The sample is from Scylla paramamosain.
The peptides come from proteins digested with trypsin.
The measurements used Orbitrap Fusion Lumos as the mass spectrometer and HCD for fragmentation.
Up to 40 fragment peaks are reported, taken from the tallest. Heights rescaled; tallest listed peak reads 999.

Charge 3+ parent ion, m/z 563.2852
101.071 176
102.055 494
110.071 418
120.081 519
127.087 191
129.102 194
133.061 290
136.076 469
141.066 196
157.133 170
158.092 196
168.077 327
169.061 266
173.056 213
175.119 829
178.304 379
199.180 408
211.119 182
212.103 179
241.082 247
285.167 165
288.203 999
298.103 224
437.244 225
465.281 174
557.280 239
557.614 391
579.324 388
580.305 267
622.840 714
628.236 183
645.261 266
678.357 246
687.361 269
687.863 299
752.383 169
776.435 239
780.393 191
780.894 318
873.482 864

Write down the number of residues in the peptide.
Residues: 15.

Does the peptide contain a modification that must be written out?
None to report.

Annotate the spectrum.
175.119: y1, 288.203: y2, 580.305: y4, 776.435: y6, 873.482: y7, 437.244: y7(2+), 579.324: y10(2+), 622.840: y11(2+), 687.361: y12(2+), 780.393: y14(2+), 678.357: y12-18(2+), 168.077: b2-18, 169.061: b2-17, 298.103: b3-17, 101.071: a1, 158.092: a2, 557.280: precursor-18(3+), 557.614: precursor-17(3+), 285.167: int(GAR), 102.055: E immonium, 136.076: Y immonium, 687.863: y12(2+) M+1, 780.894: y14(2+) M+1

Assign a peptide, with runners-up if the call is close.
1) QGEESGARPPVYELR [near certain]

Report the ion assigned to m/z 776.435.
m/z: 776.435 | Ion: y6 | Description: the last 6 residues (PVYELR), charge 1+